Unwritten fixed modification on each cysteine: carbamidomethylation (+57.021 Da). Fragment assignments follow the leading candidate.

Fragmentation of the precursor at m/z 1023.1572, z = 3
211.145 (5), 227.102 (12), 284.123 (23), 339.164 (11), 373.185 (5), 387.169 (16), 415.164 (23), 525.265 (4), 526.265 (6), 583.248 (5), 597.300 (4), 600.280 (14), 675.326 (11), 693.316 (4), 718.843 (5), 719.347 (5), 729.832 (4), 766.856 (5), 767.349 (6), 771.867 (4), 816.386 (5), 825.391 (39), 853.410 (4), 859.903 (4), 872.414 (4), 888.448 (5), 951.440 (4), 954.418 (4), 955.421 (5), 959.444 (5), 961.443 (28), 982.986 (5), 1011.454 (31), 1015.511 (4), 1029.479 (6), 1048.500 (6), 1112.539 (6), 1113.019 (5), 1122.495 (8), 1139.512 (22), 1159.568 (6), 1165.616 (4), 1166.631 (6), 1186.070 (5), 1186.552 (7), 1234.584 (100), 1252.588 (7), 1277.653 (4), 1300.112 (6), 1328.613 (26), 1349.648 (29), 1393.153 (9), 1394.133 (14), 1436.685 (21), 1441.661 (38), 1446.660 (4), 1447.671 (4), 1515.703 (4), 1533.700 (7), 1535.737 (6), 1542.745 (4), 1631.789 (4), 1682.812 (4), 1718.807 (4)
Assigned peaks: none made
Shortlist: no reliable match
Measured neutral mass: 3066.450 Da

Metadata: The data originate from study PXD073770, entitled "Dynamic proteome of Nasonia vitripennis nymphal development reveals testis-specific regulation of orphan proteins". Sample: Nasonia vitripennis. Proteomic profiling of heads, legs and testes of Nasonia vitripennis males across four successive pupal stages (white, red-eyed white, bicolor, black nymph), with a focus on testis differentiation. Each tissue and stage was sampled as three independent pools of 64 wasps. Enzymatic digestion was performed using trypsin. Acquired on Q Exactive HF.